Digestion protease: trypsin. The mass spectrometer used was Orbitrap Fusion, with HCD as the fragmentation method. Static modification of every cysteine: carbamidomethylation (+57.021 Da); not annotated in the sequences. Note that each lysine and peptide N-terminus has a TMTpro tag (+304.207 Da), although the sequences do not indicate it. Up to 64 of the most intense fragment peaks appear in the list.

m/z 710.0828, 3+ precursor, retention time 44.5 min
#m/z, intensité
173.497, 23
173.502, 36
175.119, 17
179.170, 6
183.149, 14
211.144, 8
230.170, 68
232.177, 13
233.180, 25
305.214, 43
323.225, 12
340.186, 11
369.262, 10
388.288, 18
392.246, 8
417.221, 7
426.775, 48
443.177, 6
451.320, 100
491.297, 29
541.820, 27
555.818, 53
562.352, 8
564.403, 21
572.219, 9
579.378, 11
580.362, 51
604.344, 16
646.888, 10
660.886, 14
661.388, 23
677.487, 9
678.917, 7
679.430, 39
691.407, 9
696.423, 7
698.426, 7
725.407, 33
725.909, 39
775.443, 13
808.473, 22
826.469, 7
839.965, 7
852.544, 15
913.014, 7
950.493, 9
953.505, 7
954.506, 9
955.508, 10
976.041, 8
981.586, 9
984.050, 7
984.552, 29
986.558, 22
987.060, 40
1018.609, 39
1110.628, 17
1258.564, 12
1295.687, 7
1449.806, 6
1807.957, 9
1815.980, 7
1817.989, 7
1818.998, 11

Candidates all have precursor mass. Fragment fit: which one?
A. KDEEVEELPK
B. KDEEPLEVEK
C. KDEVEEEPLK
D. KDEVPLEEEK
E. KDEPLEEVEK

Best fit: B

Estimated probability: 99%
Peak labels: 451.320 = y1, 555.818 = b4++, 580.362 = y2, 426.775 = b2++, 305.214 = cleaved tag, 725.909 = b7++ iso1, 679.430 = y3, 1018.609 = y6, 725.407 = b7++, 491.297 = b3++, 808.473 = y4, 1110.628 = b4, 604.344 = b5++, 852.544 = b2, 183.149 = int PL-CO, 660.886 = b6++, 340.186 = int EPL, 369.262 = b1++, 981.586 = b3, 211.144 = int PL, 562.352 = y2-H2O, 1449.806 = b7